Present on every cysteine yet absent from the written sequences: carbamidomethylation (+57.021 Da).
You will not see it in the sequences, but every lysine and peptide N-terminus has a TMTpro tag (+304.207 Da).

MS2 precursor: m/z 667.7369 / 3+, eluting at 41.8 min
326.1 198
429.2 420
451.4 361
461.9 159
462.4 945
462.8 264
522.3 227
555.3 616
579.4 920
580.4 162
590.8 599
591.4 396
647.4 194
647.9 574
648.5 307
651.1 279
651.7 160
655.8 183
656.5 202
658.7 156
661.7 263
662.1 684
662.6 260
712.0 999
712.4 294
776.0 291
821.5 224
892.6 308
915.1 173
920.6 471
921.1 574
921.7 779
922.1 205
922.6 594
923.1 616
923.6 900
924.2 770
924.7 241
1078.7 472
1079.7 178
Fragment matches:
- y1 +K, 451.4
- y2 +A, 522.3
- y3 +G, 579.4
- y5 +NQ, 821.5
- y6 +A, 892.6
- y8 +SV, 1078.7
- b3 +KAD, 923.6
- b3++, 462.4
- b5++ +SV, 555.3
- b6++ +A, 590.8
- b7++ +N, 647.9
- b8++ +Q, 712.0
- b10++ +GA, 776.0
- prec-H2O+++, 662.1
- y3 iso1, 580.4
- y8 iso1, 1079.7
Proposed peptide: KADSVANQGAK, 0.99
Modified residues: only the fixed ones
Chemical formula: C68[13C]21H152N18[15N]6O26
Calculated mass: 2000.1836 Da
Precursor error: +2.6 ppm
Bond coverage: 7 of 10
Protein: Ribosome-binding protein 1 (RRBP1, F6TEB4)
Order not fixed by the main ion series: K1-D3, S4-V5

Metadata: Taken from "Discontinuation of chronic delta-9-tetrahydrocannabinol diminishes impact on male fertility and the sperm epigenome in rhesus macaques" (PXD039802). Sampled organism(s): Macaca mulatta. The sample: run type: fraction series; material: seminal fluid; mixed conditions: pre-THC, moderate THC, heavy THC and post-discontinuation samples plus pooled reference. Proteolytic enzyme: trypsin. Instrument of acquisition: Orbitrap Fusion. The fragment scans are low resolution (about ±0.5 m/z).